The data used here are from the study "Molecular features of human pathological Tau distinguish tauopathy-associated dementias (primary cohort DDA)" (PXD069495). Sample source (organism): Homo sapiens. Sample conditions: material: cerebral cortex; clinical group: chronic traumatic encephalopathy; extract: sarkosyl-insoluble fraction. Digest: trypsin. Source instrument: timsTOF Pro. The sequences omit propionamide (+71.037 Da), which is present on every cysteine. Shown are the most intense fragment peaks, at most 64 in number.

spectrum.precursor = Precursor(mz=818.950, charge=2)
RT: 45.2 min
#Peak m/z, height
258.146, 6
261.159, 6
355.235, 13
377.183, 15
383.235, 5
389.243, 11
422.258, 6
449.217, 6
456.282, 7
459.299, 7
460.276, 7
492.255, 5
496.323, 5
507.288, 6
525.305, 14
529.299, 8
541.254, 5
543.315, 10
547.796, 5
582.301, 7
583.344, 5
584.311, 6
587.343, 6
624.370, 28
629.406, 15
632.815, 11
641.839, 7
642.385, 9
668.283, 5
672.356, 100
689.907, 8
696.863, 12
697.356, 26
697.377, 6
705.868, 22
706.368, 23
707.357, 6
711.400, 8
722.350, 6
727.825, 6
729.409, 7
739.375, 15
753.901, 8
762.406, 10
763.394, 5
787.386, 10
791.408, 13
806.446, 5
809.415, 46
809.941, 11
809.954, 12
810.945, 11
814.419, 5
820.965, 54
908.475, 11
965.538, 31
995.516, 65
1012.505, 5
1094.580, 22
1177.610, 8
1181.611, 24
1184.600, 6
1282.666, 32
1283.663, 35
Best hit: LLQTSVSVHPDAIEK
ID confidence: 99%
Calculated mass: 1635.8832 Da | Explained intensity: 70% | Protein's organism: Homo sapiens | Measured neutral mass: 1635.885 Da
Ion assignments:
ion	m/z
y2-H2O	258.146
b3	355.235
y3	389.243
int(VHPD)	449.217
b4	456.282
y4	460.276
b5-H2O	525.305
b5	543.315
y10++	547.796
y11-H2O++	582.301
b6-H2O	624.370
y12++	641.839
b6	642.385
y6	672.356
y13-H2O++	696.863
y13-NH3++	697.356
y13++	705.868
y13++ isotope	706.368
b7-H2O	711.400
b7	729.409
y14-NH3++	753.901
y14++	762.406
y7-H2O	791.408
y7	809.415
precursor-H2O++	809.941
y8	908.475
b9	965.538
y9	995.516
y10	1094.580
b11	1177.610
y11	1181.611
y12	1282.666
y12 isotope	1283.663